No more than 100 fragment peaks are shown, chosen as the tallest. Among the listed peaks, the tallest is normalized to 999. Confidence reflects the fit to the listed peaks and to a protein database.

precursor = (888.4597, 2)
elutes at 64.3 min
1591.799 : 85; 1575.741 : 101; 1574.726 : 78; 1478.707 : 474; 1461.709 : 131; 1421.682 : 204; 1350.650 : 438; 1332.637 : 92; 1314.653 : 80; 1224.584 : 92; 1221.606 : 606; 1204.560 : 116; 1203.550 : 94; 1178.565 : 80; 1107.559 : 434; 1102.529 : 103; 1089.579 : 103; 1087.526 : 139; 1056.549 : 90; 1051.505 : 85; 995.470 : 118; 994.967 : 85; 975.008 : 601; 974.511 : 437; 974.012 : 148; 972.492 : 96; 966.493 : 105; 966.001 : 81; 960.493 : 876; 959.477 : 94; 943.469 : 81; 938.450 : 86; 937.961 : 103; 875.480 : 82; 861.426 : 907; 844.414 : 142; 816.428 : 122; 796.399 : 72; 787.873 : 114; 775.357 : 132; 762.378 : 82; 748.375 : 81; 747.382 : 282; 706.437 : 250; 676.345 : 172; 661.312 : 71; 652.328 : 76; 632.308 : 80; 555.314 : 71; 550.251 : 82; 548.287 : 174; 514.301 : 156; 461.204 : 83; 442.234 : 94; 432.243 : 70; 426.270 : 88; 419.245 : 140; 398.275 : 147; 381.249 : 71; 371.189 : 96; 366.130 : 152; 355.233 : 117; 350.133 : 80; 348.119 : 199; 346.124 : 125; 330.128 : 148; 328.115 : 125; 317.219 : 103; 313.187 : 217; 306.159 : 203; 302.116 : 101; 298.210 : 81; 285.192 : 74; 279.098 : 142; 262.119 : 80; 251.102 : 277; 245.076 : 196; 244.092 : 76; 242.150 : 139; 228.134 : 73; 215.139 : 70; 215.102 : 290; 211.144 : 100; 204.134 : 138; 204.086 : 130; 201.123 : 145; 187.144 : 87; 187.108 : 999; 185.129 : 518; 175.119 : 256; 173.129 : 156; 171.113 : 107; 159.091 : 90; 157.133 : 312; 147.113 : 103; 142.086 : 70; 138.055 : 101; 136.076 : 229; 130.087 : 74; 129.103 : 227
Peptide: ALLGAENFVNAQEIMR
Probability correct: 0.99
Lower-ranked matches: none close
Elemental formula: C77H126N22O24S
Organism: Psylliodes chrysocephalus
Fragment annotation:
861.426,y7
960.493,y8
1221.606,y10
185.129,b2
1478.707,y13
1350.650,y11
1107.559,y9
157.133,a2
747.382,y6
175.119,y1
1421.682,y12
306.159,y2
548.287,y4
676.345,y5
398.275,a5
419.245,y3
242.150,int(LGA)
816.428,b8
355.233,b4
171.113,int(LG)
1332.637,y11-H2O
426.270,b5
1591.799,y14
298.210,b3
943.469,y8-NH3
262.119,int(NF)
652.328,b7-NH3
244.092,int(EN)
796.399,y14^2
555.314,b6

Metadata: Sample: Psylliodes chrysocephalus. Recorded for this sample: material: whole body, adult females (pool of 4). Digestion: trypsin. Instrument: Q Exactive (fragmentation by HCD).